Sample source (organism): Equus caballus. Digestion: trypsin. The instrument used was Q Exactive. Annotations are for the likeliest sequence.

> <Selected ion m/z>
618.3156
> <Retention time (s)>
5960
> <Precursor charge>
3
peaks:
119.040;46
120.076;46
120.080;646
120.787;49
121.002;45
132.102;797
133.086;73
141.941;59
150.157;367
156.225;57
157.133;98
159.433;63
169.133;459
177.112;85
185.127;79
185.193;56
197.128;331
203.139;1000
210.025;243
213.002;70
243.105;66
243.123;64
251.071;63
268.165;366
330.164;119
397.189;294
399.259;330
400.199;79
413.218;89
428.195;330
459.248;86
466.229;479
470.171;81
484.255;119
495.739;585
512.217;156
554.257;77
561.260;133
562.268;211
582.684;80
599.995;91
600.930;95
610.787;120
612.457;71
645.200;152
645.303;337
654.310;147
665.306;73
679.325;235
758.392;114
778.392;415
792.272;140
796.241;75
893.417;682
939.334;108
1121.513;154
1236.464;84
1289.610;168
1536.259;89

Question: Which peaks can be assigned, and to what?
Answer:
* 120.080 = F immonium
* 132.102 = y1
* 169.133 = internal-PV-28
* 185.127 = y2-18
* 197.128 = internal-PV
* 203.139 = y2
* 268.165 = b3
* 399.259 = y4
* 400.199 = a4
* 428.195 = b4
* 466.229 = internal-PPGVD
* 562.268 = internal-PMVSF
* 679.325 = b7
* 778.392 = b8
* 893.417 = b9
* 1121.513 = b11
* 1289.610 = b13-18

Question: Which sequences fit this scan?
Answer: LPGC(cam)PPGVDPMVSFPVAL
Match probability: 99%

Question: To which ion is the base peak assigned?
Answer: The peak at m/z 203.139 belongs to y2, i.e. the last 2 residues (AL), charge 1+.